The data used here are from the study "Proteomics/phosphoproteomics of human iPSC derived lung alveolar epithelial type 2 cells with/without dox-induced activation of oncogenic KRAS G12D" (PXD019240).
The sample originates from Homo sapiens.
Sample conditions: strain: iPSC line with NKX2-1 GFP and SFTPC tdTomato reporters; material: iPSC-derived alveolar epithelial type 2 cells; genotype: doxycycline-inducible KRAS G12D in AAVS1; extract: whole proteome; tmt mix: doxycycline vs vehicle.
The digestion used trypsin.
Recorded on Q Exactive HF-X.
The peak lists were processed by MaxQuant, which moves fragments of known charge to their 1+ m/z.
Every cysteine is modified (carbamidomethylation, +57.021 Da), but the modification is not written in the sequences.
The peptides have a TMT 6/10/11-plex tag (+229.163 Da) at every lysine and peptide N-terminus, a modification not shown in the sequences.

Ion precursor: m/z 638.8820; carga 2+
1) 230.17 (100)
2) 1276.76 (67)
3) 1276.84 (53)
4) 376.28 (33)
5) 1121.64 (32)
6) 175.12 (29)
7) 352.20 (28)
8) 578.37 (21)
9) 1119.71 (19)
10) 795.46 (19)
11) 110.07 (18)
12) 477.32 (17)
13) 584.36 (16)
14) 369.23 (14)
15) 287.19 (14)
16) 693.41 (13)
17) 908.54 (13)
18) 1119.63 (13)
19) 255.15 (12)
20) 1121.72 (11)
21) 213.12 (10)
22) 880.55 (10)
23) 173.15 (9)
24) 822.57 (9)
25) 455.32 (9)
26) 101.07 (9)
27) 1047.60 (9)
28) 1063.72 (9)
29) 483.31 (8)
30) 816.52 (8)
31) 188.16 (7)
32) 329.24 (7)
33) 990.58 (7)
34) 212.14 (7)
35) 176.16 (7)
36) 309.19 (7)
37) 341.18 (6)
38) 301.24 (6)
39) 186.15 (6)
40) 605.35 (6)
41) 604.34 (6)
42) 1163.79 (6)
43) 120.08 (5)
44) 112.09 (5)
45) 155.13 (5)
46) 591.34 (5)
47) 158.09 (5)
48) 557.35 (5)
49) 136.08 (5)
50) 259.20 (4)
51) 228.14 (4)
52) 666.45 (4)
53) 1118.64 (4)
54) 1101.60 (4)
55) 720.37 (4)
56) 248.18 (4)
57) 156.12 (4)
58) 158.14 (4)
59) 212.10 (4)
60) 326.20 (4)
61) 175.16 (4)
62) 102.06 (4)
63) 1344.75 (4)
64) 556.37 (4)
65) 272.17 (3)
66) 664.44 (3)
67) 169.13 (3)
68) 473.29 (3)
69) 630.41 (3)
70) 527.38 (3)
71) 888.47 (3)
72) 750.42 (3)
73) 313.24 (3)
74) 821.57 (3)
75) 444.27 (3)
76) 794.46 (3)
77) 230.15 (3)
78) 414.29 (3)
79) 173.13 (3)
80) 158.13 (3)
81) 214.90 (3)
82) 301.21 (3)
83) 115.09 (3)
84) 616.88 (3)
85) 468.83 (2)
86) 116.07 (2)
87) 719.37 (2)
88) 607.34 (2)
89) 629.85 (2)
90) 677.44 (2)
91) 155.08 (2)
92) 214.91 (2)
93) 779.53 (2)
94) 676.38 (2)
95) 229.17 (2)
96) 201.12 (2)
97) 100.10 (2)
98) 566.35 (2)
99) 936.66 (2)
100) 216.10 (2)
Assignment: GPVTPGGLPPR
Reliability: 99%
Formula: C55[13C]4H98N15[15N]O15 | Calculated monoisotopic mass: 1275.7502 Da | Error: -0.6 ppm | Bond coverage: 7 of 10 | Protein: Cleavage stimulation factor subunit 2 tau variant (CSTF2T, Q9H0L4) | Precursor neutral mass: 1275.749 Da
Fragment annotation: imm. R-NH3 (112.09) | y1-NH3 (158.09) | y1 (175.12) | int PGG (212.10) | int GGL (228.14) | intact tag (230.17) | y2-NH3 (255.15) | a1 (259.20) | y2 (272.17) | b1 (287.19) | y3-NH3 (352.20) | y3 (369.23) | a3 (455.32) | b3 (483.31) | a4 (556.37) | b4-H2O (566.35) | b4 (584.36) | y7-NH3 (676.38) | y7 (693.41) | y8 (794.46) | b7 (795.46) | a8 (880.55) | b8 (908.54) | y10 (990.58) | prec (1276.76)